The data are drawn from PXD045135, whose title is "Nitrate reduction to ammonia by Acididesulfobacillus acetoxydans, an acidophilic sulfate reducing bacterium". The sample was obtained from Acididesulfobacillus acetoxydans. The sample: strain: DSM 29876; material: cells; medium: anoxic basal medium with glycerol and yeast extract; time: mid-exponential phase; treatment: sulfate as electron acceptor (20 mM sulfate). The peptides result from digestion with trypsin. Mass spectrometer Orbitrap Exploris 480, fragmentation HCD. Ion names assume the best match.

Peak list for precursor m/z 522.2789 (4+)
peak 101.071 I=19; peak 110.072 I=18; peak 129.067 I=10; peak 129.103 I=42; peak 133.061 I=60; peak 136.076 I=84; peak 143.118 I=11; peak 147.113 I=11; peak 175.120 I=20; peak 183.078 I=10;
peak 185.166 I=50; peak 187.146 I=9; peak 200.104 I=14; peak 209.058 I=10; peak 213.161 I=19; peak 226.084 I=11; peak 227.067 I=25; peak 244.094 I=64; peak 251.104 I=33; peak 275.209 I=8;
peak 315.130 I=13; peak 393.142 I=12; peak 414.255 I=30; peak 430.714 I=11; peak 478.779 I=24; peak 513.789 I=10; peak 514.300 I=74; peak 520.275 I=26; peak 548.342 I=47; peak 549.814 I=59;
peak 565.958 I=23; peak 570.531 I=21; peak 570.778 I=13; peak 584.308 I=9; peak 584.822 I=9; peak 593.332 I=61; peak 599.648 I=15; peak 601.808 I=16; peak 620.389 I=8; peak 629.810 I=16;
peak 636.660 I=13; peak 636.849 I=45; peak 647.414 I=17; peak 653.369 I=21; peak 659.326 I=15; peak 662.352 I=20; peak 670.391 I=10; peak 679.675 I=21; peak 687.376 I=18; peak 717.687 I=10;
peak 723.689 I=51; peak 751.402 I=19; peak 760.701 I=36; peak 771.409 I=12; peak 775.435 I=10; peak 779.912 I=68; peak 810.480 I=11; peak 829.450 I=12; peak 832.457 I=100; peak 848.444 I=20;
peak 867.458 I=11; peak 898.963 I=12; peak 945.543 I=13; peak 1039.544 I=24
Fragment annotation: 147.113: y1 | 275.209: y2 | 548.342: y5 | 647.414: y6 | 810.480: y7 | 1039.544: y10 | 520.275: y10^2+ | 601.808: y11^2+ | 659.326: y12^2+ | 670.391: b7 | 129.103: y1-H2O | 653.369: b7-NH3 | 867.458: b9-NH3 | 629.810: b13-H2O^2+ | 101.071: a1 | 393.142: int. DYGG | 136.076: imm(Y)
Peptide: QGIKTAAVDYGGDYVSSVKK
Probability: 90%
PTMs: none; Theoretical neutral mass: 2085.0742 Da; Precursor mass error: +5.9 ppm; Bond coverage: 9 of 19; From protein: Hut operon positive regulatory protein (DEACI_2584, A0A8S0W3V9); Observed mass: 2085.086 Da